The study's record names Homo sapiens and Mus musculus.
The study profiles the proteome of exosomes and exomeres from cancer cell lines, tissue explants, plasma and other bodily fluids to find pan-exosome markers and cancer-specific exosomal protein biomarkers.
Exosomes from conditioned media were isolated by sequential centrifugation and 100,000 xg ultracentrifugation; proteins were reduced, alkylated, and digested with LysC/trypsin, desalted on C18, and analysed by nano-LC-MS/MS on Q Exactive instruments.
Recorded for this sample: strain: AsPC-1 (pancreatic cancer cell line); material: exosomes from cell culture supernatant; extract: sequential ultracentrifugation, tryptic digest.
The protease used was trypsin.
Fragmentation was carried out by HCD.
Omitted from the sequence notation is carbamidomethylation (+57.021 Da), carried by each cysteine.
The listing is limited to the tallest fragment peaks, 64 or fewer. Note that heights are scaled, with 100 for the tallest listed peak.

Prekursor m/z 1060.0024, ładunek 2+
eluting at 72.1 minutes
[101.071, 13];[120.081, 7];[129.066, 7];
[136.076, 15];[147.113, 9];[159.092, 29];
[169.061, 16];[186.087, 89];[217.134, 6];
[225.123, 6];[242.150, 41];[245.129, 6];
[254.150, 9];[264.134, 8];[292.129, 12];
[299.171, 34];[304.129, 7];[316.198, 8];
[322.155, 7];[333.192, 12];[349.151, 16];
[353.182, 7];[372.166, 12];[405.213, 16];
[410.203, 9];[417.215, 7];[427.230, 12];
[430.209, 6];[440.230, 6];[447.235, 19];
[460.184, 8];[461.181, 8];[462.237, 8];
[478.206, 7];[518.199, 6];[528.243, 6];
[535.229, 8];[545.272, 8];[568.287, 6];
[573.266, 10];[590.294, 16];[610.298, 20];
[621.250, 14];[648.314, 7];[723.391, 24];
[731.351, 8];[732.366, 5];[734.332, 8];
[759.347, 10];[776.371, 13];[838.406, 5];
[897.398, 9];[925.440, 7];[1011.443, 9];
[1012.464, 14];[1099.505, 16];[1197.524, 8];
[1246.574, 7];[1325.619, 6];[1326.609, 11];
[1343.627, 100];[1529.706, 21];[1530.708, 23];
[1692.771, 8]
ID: GQLQYWPFSSSDLYNWK
Reliability: 99%
Also possible: none
Modified residues: none
Formula: C101H135N23O28
Calculated monoisotopic mass: 2117.9847 Da
Share of listed intensity explained: 73%
Termini: one end was not made by the enzyme
Order not shown by the fragments: G1-Q2, D12-L13
Annotated peaks:
[101.071, 13] [imm(Q)];[120.081, 7] [imm(F)];[129.066, 7] [?];
[136.076, 15] [imm(Y)];[147.113, 9] [y1];[159.092, 29] [imm(W)];
[169.061, 16] [b2-NH3];[186.087, 89] [b2];[217.134, 6] [int PF-CO];
[225.123, 6] [?];[242.150, 41] [int QL];[245.129, 6] [int PF];
[254.150, 9] [?];[264.134, 8] [int QY-CO];[292.129, 12] [int QY];
[299.171, 34] [b3];[304.129, 7] [?];[316.198, 8] [?];
[322.155, 7] [?];[333.192, 12] [y2];[349.151, 16] [?];
[353.182, 7] [?];[372.166, 12] [?];[405.213, 16] [int LQY];
[410.203, 9] [b4-NH3];[417.215, 7] [?];[427.230, 12] [b4];
[430.209, 6] [y3-NH3];[440.230, 6] [?];[447.235, 19] [y3];
[460.184, 8] [?];[461.181, 8] [?];[462.237, 8] [?];
[478.206, 7] [int QYW];[518.199, 6] [?];[528.243, 6] [?];
[535.229, 8] [?];[545.272, 8] [?];[568.287, 6] [?];
[573.266, 10] [b5-NH3];[590.294, 16] [b5];[610.298, 20] [y4];
[621.250, 14] [int PFSSSD];[648.314, 7] [?];[723.391, 24] [?];
[731.351, 8] [?];[732.366, 5] [?];[734.332, 8] [?];
[759.347, 10] [b6-NH3];[776.371, 13] [b6];[838.406, 5] [y6];
[897.398, 9] [?];[925.440, 7] [y7];[1011.443, 9] [?];
[1012.464, 14] [?];[1099.505, 16] [y9];[1197.524, 8] [?];
[1246.574, 7] [y10];[1325.619, 6] [y11-H2O];[1326.609, 11] [y11-NH3];
[1343.627, 100] [y11];[1529.706, 21] [y12];[1530.708, 23] [y12 isotope];
[1692.771, 8] [y13]